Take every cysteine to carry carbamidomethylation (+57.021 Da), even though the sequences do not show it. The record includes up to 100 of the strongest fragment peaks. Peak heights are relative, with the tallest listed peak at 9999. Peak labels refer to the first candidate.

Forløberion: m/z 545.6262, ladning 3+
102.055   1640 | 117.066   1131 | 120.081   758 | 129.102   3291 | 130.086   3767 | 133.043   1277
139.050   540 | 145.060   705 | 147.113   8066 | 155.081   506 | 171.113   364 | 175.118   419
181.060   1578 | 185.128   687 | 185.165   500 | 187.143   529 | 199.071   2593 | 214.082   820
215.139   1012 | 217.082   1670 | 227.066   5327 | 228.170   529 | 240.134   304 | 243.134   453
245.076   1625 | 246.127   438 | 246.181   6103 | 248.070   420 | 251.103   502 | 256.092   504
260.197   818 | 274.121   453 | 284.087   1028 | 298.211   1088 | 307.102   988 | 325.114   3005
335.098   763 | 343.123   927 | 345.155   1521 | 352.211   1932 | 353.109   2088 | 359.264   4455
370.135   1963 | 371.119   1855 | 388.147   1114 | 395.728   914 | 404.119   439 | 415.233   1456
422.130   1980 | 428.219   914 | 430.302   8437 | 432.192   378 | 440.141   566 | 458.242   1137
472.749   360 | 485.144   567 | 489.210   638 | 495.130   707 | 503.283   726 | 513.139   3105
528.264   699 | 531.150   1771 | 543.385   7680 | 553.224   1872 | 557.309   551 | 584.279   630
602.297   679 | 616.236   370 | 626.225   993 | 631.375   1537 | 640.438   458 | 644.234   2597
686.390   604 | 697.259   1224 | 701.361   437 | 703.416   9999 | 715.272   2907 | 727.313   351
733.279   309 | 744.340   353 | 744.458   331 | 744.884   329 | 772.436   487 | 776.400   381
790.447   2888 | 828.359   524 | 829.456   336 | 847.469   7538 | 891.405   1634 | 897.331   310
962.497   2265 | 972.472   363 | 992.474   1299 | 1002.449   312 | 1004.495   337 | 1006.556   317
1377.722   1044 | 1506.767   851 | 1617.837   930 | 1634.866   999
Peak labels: y1 +K 147.11, y2 +L 260.20, y4 +NE 503.28, y5 +K 631.38, y6 +I 744.46, y8 +DF 1006.56, y11 +LEE 1377.72, y12 +E 1506.77, b6 744.34, b7 +F 891.41, b8 +I 1004.50, b12^2 744.88, y1-H2O 129.10, y1-NH3 130.09, b2-H2O 240.13, b6-NH3 727.31, precursor 1634.87, immonium E 102.06, immonium F 120.08
Peptide call: KELEEDFIKNELK
Estimated confidence: strong, 90%
PTMs: none; Elemental formula: C73H119N17O25; Calculated mass: 1633.8563 Da; Mass error: +0.3 ppm; Explained intensity: 18%; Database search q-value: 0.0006; Order taken from the database: L3-E5, N10-E11

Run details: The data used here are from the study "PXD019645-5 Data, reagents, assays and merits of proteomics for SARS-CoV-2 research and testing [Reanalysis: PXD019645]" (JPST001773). Enzyme used for proteolysis: trypsin. What were the spectra measured on? Orbitrap Fusion Lumos.